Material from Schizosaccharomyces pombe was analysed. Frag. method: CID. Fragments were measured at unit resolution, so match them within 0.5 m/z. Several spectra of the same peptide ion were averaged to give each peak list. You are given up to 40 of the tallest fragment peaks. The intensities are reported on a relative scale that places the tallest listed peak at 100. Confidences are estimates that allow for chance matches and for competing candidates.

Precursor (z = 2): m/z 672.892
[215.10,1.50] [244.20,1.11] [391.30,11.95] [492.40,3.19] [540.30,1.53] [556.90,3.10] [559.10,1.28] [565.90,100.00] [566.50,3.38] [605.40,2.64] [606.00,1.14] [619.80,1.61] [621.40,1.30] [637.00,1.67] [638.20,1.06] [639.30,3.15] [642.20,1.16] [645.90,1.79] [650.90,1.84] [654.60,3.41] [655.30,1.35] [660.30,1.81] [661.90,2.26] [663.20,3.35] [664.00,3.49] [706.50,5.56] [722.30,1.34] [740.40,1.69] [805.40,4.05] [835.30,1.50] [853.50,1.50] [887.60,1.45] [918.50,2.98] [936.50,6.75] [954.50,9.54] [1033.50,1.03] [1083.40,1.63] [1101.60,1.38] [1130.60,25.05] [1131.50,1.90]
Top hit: TLPDLVTLTFPK 0.99
Molecular formula: C64H105N13O18; Backbone bonds with an ion: 8 of 11; Organism: Schizosaccharomyces pombe; Order not shown by the fragments: T1-L2, P3-D4, P11-K12
Annotated peaks: 565.90 is y10(2+), 1130.60 is y10, 391.30 is y3, 954.50 is b9, 936.50 is b9-H2O, 706.50 is y6, 805.40 is y7, 664.00 is p-H2O(2+), 492.40 is y4, 639.30 is b6, 556.90 is y10-H2O(2+), 918.50 is y8, 605.40 is y5, 1131.50 is y10 isotope, 740.40 is b7, 853.50 is b8, 1101.60 is b10